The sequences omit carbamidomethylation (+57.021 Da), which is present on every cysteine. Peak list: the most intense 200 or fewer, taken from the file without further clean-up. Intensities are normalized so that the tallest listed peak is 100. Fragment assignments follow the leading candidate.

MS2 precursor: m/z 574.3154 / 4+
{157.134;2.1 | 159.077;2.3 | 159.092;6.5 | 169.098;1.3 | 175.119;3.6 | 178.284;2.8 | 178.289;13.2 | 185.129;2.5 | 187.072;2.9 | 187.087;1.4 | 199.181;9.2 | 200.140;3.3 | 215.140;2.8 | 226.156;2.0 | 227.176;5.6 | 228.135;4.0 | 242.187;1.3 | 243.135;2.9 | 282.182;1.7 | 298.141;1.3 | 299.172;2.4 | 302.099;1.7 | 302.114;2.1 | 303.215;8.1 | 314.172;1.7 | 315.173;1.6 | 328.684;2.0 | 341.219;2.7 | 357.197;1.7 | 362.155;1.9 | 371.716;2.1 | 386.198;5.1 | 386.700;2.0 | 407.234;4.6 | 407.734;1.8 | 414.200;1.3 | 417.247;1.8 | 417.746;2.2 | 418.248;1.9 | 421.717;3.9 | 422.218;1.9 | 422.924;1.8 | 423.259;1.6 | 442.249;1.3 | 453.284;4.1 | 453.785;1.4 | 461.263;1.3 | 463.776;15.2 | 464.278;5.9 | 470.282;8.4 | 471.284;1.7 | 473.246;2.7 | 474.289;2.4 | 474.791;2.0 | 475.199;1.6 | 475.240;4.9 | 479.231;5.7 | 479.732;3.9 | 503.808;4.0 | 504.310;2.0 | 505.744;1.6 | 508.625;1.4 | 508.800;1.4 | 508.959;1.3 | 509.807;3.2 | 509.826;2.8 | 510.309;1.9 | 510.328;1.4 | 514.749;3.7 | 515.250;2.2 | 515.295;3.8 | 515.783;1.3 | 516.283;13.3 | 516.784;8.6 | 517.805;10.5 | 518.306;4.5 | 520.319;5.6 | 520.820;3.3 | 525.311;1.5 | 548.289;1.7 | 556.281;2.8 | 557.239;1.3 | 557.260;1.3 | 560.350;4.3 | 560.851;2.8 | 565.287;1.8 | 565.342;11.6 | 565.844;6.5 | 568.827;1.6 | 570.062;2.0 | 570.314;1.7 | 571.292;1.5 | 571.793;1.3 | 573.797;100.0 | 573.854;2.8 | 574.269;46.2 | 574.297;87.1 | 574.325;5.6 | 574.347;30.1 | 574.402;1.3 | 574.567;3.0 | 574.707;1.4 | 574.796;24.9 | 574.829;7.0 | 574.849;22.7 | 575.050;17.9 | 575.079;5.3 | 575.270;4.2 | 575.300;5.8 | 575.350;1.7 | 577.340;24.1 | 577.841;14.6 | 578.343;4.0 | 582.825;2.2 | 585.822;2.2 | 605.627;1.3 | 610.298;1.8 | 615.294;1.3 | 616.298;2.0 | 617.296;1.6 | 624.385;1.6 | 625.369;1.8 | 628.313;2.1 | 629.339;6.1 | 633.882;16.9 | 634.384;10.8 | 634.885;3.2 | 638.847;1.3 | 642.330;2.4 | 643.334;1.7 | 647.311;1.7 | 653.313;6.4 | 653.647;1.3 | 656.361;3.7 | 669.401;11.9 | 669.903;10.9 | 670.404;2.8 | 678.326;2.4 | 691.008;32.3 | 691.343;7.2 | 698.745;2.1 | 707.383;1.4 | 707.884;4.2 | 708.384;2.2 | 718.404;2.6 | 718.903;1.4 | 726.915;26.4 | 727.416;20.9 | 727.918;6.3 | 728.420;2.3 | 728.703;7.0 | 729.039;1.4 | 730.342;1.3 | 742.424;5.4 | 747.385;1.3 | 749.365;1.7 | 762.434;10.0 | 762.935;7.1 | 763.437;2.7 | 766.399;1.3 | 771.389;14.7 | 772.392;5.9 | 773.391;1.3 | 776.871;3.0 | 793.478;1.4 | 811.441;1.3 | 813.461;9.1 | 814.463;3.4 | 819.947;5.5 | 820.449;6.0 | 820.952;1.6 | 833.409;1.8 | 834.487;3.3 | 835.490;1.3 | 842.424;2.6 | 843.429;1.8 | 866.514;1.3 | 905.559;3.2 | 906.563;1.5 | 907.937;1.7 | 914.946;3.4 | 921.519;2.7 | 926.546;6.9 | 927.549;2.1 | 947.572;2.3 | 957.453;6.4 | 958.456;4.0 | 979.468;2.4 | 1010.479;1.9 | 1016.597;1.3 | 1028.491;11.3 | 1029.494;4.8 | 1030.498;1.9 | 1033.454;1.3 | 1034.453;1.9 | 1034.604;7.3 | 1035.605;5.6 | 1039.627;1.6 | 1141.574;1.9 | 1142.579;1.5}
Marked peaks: 157.134 is internal-AL-CO | 159.077 is internal-DA-CO | 159.092 is immonium W | 175.119 is y1 | 185.129 is internal-AL | 187.072 is internal-DA | 199.181 is internal-LL-CO | 200.140 is internal-LN-CO | 226.156 is b2 | 227.176 is internal-LL | 228.135 is internal-LN | 299.172 is internal-ALN | 302.099 is internal-DAD | 302.114 is internal-WD | 303.215 is y2 | 328.684 is b5++ | 341.219 is internal-LNL | 357.197 is b3 | 371.716 is y6++ | 386.198 is b6++ | 386.700 is b6++ isotope | 407.234 is y7++ | 407.734 is y7++ isotope | 414.200 is internal-DALN | 421.717 is b7++ | 422.218 is b7++ isotope | 422.924 is y11+++ | 423.259 is y11+++ isotope | 463.776 is y8++ | 464.278 is y8++ isotope | 470.282 is b4 | 471.284 is b4 isotope | 479.231 is b8++ | 479.732 is b8++ isotope | 505.744 is b9-H2O++ | 508.625 is y14+++ | 508.959 is y14+++ isotope | 514.749 is b9++ | 515.250 is b9++ isotope | 515.295 is y4 | 520.319 is y9++ | 520.820 is y9++ isotope | 568.827 is y10-NH3++ | 570.062 is p-NH3++++ | 570.314 is p-NH3++++ isotope | 571.292 is b10++ | 571.793 is b10++ isotope | 577.340 is y10++ | 577.841 is y10++ isotope | 578.343 is y10++ 2nd isotope | 625.369 is y11-NH3++ | 628.313 is b11++ | 629.339 is y5 | 633.882 is y11++ | 634.384 is y11++ isotope | 634.885 is y11++ 2nd isotope | 656.361 is b5 | 669.401 is y12++ | 669.903 is y12++ isotope | 670.404 is y12++ 2nd isotope | 707.383 is b19+++ | 718.404 is y13-NH3++ | 718.903 is y13-NH3++ isotope | 726.915 is y13++ | 727.416 is y13++ isotope | 727.918 is y13++ 2nd isotope | 728.420 is y13++ 3rd isotope | 742.424 is y6 | 762.434 is y14++ | 762.935 is y14++ isotope | 763.437 is y14++ 2nd isotope | 771.389 is b6 | 772.392 is b6 isotope | 773.391 is b6 2nd isotope | 811.441 is y15-NH3++ | 813.461 is y7 | 814.463 is y7 isotope | 819.947 is y15++ | 820.449 is y15++ isotope | 820.952 is y15++ 2nd isotope | 842.424 is b7 | 843.429 is b7 isotope | 926.546 is y8 | 927.549 is y8 isotope | 957.453 is b8 | 958.456 is b8 isotope | 1010.479 is b9-H2O | 1028.491 is b9 | 1029.494 is b9 isotope | 1030.498 is b9 2nd isotope | 1039.627 is y9 | 1141.574 is b10 | 1142.579 is b10 isotope
Likeliest peptide: KPMLWDADALNLLAINPDKR (firm, 99%)
Precursor error: +3.1 ppm | Explained intensity: 41% | Bonds covered: 17 of 19 | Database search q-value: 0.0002 | Protein: Bifunctional NAD(P)H-hydrate repair enzyme Nnr (nnr, P31806) | Position in protein: 348-367 | Protein's organism: Escherichia coli | Order not fixed by the main ion series: K1-P2, P17-D18

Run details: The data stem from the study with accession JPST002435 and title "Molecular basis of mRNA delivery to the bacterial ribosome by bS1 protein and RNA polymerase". Sample organism: Escherichia coli. Recorded for this sample: fraction: peptide SEC fraction 8. Digestion: trypsin. Note that the data were acquired on Orbitrap Fusion Lumos with HCD fragmentation.